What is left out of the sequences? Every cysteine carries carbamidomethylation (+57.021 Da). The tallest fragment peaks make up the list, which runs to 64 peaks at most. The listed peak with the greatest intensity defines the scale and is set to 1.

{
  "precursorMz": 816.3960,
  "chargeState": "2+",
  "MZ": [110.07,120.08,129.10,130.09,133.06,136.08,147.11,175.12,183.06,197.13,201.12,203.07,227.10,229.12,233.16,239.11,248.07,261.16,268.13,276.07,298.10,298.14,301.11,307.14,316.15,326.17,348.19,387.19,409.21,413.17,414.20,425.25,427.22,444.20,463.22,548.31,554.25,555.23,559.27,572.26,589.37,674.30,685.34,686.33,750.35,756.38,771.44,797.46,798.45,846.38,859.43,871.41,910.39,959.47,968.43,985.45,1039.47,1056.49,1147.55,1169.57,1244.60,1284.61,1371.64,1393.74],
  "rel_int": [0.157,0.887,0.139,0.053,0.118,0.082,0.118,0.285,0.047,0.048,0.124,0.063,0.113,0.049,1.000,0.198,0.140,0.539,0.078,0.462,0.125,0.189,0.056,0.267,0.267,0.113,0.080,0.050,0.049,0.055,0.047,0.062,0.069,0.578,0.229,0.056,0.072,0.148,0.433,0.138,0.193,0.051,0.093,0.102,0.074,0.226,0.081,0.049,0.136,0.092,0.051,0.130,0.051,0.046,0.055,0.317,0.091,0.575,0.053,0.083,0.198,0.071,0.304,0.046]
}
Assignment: FLSDIANDALQHCK, probability 0.99
PTMs: only the fixed ones; Elemental formula: C70H110N20O23S; Intensity explained: 67%; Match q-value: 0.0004; Precursor neutral mass: 1630.777 Da; Order not shown by the fragments: F1-L2
Annotation: [(147.11, "y1"), (307.14, "y2"), (444.20, "y3"), (572.26, "y4"), (685.34, "y5"), (756.38, "y6"), (871.41, "y7"), (985.45, "y8"), (1056.49, "y9"), (1169.57, "y10"), (1284.61, "y11"), (1371.64, "y12"), (261.16, "b2"), (348.19, "b3"), (463.22, "b4"), (129.10, "y1-H2O"), (130.09, "y1-NH3"), (554.25, "y4-H2O"), (555.23, "y4-NH3"), (968.43, "y8-NH3"), (1039.47, "y9-NH3"), (233.16, "a2"), (201.12, "int. LS"), (203.07, "int. SD"), (229.12, "int. DI"), (298.10, "int. HC"), (298.14, "int. LSD-H2O"), (301.11, "int. AND"), (316.15, "int. LSD"), (387.19, "int. SDIA"), (414.20, "int. DIAN"), (110.07, "H immonium"), (120.08, "F immonium")]

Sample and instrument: The study covers Spodoptera frugiperda and Trichoplusia ni. The sample: strain: Sf21; material: cells; extract: tryptic peptides, high pH reversed-phase prefractionated; method: MaxQuant Andromeda peak list, HCD FTMS. The protein sample was treated with trypsin for digestion. The peak lists were processed by MaxQuant, which moves fragments of known charge to their 1+ m/z.